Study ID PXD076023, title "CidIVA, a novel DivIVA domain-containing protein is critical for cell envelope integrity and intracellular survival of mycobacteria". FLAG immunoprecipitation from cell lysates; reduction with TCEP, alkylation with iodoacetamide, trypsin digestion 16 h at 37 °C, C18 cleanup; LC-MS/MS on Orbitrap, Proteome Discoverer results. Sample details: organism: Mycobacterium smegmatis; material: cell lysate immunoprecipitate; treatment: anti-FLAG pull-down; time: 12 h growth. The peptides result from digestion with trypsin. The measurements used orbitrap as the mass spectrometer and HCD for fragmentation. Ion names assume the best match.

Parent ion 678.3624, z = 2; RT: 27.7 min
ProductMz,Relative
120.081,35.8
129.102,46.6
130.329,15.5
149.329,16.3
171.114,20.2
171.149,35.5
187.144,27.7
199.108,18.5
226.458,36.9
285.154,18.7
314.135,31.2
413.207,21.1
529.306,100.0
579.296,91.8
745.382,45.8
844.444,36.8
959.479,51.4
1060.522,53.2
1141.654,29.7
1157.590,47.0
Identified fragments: 529.306 is y5, 745.382 is y7, 844.444 is y8, 959.479 is y9, 1060.522 is y10, 1157.590 is y11, 579.296 is y11²⁺, 171.149 is a2, 171.114 is int. PT-CO, 199.108 is int. PT, 314.135 is int. PTD
Top candidate: VVPTDVTDPASVR 99%
Modified residues: none; Intensity explained: 68%; Bond coverage: 6 of 12; Precursor neutral mass: 1354.710 Da